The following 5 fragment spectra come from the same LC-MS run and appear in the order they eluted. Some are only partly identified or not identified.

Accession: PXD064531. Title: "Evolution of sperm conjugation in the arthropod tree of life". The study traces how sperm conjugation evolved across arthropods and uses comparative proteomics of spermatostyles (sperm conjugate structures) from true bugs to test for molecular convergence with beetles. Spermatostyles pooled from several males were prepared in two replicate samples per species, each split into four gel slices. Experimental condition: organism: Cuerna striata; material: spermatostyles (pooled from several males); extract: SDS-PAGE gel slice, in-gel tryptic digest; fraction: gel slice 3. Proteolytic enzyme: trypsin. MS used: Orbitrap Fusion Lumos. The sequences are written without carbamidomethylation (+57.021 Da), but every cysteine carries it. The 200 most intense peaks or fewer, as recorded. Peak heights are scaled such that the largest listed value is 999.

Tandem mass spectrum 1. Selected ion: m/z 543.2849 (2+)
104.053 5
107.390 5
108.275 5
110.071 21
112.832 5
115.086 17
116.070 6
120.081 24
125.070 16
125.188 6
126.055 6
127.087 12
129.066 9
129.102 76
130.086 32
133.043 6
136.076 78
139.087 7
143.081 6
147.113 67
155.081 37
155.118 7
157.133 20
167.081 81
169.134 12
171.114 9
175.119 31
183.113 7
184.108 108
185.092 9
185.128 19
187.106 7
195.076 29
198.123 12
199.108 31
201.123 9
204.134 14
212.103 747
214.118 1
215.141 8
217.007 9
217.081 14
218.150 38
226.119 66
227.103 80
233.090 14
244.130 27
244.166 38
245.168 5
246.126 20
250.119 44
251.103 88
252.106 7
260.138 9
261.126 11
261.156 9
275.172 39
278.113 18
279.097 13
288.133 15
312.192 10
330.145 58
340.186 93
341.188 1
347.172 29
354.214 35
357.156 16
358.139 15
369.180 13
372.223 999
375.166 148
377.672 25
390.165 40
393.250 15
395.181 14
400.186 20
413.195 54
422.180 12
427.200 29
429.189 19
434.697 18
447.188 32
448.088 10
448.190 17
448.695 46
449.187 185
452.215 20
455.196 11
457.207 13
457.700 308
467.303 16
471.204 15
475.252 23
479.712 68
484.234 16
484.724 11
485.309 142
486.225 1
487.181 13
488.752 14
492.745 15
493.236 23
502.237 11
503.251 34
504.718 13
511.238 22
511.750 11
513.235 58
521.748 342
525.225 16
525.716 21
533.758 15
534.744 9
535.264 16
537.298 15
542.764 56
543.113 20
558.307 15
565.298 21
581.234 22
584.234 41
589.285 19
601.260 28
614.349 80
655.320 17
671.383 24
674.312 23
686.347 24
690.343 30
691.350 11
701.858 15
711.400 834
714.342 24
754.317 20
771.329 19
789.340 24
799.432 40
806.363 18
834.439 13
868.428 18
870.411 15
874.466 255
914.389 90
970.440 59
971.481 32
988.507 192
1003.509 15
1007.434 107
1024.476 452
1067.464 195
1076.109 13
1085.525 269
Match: PNYPEIPGAK (confidence 99%)
Peak annotations: int PG-CO (127.087), int GA (129.066), y1-H2O (129.102), y1-NH3 (130.086), imm. Y (136.076), y1 (147.113), int PG (155.081), a2 (184.108), b2-NH3 (195.076), int PE-CO (199.108), y2-NH3 (201.123), b2 (212.103), y2 (218.150), int PGA (226.119), int PE (227.103), int NY-CO (250.119), y3 (275.172), int NY (278.113), int PEI (340.186), int PEI iso1 (341.188), a3 (347.172), y4-H2O (354.214), b3-H2O (357.156), b3-NH3 (358.139), y4 (372.223), b3 (375.166), int YPE (390.165), b4-NH3 (455.196), y5 (485.309), int YPEI (503.251), int PEIPGA (565.298), b5-NH3 (584.234), b5 (601.260), y6 (614.349), a6 (686.347), y7 (711.400), b6 (714.342), b8 (868.428), y8 (874.466), y9-NH3 (971.481), y9 (988.507)

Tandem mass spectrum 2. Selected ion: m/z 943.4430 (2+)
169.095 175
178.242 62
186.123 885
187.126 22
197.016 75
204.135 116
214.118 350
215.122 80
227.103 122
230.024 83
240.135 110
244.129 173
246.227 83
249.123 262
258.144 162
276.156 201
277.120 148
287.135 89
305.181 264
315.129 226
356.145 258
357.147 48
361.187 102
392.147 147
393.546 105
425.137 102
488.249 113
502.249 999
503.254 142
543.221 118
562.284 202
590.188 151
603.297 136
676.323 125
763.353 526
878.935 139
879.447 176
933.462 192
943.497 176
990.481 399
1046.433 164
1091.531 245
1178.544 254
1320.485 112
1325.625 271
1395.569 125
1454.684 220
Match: none found

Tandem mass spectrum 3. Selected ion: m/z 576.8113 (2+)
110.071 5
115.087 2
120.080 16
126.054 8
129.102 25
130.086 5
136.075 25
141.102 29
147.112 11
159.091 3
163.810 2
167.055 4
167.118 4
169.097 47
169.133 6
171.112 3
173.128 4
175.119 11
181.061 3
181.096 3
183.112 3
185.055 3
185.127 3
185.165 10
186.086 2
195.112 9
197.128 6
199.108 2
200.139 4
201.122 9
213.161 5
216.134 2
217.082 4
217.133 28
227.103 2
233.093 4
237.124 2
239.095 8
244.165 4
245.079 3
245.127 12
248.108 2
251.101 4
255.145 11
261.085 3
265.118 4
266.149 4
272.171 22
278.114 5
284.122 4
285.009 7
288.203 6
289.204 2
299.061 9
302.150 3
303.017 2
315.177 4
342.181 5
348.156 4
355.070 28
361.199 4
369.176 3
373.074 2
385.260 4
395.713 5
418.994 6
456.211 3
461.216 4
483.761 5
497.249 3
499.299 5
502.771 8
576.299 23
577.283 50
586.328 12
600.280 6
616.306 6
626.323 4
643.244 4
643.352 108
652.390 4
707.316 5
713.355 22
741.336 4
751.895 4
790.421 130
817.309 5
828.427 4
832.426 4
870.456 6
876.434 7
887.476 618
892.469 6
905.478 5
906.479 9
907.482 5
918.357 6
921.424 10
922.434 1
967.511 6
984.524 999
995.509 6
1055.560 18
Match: PAPPFGSNIPR (confidence 99%)
Peak annotations: imm. F (120.080), a2 (141.102), int PP-CO (167.118), b2 (169.097), y1 (175.119), int PP (195.112), int PF-CO (217.133), int PF (245.127), y2-NH3 (255.145), b3 (266.149), y2 (272.171), int PFG (302.150), int PPF (342.181), y7²⁺ (395.713), y9-H2O²⁺ (483.761), y4 (499.299), y5 (586.328), int PPFGSN (600.280), int PFGSNI (616.306), y6-NH3 (626.323), y6 (643.352), y7 (790.421), y8 (887.476), y9 (984.524), y10 (1055.560)

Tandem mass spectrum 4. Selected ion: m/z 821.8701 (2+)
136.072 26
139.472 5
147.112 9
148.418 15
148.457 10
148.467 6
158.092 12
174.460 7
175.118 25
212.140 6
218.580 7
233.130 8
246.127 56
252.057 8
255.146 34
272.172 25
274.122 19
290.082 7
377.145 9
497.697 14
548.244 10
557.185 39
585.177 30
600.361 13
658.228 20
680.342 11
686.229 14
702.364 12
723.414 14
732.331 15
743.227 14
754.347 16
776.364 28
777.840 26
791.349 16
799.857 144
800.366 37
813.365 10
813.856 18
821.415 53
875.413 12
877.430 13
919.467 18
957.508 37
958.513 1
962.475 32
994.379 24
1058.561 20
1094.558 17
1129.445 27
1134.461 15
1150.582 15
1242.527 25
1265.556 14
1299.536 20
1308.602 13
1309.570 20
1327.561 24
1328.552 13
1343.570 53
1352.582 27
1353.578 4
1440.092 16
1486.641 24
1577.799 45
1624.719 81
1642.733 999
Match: CLCETPPNYLTPR with a sodium ion in place of a proton (+21.982 Da) (unlocalised) (confidence 40%)
Peak annotations: y1-NH3 (158.092), y1 (175.118), a2 (246.127), y2-NH3 (255.146), y2 (272.172), b2 (274.122), a4 (557.185), b4 (585.177), a5 (658.228), b5 (686.229), p-NH3²⁺ (813.365), y8 (957.508), y8 iso1 (958.513), b8 (994.379), y9 (1058.561), y11-NH3 (1352.582), y11-NH3 iso1 (1353.578), p (1642.733)

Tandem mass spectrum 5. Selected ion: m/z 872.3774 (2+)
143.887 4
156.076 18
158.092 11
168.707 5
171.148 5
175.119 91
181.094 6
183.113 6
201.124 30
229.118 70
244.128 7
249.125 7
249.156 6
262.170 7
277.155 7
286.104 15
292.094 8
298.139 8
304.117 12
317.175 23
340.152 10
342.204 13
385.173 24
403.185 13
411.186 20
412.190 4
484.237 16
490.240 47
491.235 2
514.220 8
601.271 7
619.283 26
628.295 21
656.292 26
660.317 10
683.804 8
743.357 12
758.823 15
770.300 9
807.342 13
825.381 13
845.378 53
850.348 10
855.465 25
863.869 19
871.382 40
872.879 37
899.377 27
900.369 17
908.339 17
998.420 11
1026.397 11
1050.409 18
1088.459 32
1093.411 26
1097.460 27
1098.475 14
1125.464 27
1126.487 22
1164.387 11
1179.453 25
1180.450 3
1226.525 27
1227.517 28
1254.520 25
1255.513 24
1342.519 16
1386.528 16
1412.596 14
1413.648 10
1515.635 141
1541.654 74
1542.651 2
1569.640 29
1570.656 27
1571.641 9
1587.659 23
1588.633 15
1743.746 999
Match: VELYEGGEPEEWER, carrying a sodium ion in place of a proton (+21.982 Da) at an undetermined site (confidence 90%)
Peak annotations: y1-NH3 (158.092), y1 (175.119), a2 (201.124), b2 (229.118), b3 (342.204), y3 (490.240), y4-H2O (601.271), y4 (619.283), a5 (628.295), b5 (656.292), y6 (845.378), p-NH3²⁺ (863.869), a8 (871.382), b8 (899.377), y9 (1088.459), b10 (1125.464), a11 (1226.525), b11 (1254.520), b11 iso1 (1255.513), y12 (1515.635), b13 (1569.640), b13 iso1 (1570.656), p (1743.746)